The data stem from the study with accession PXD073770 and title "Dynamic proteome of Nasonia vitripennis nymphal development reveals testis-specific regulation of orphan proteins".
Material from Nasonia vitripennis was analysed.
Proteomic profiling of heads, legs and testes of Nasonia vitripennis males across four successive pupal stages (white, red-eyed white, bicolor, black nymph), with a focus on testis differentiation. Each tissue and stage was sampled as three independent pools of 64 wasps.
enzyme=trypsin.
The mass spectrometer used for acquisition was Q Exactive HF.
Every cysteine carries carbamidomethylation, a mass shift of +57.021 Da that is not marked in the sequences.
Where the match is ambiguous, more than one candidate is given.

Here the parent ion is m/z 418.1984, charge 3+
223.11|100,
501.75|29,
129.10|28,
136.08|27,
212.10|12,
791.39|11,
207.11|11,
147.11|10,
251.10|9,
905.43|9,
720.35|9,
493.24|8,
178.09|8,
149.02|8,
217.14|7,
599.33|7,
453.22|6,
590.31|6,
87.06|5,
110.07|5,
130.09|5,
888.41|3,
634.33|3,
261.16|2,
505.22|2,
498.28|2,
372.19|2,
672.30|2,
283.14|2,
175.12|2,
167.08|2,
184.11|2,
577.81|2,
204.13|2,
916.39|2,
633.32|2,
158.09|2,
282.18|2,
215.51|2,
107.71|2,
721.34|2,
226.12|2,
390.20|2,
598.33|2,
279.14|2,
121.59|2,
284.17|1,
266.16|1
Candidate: SYPNASKDENK, probability 0.99
Modifications: none
Calculated monoisotopic mass: 1251.5731 Da
Precursor mass error: +0.2 ppm
Explained intensity: 77%
Bond coverage: 9 of 10
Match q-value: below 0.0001
Fragment matches:
- 223.11: a2+
- 501.75: y9++
- 129.10: y1-H2O+
- 136.08: imm Y
- 212.10: internal-PN
- 791.39: y7+
- 147.11: y1+
- 251.10: b2+
- 905.43: y8+
- 720.35: y6+
- 493.24: y9-NH3++
- 453.22: y8++
- 87.06: imm N
- 130.09: y1-NH3+
- 888.41: y8-NH3+
- 261.16: y2+
- 505.22: y4+
- 372.19: y3-H2O+
- 283.14: internal-PNA
- 184.11: internal-PN-CO
- 633.32: y5+
- 390.20: y3+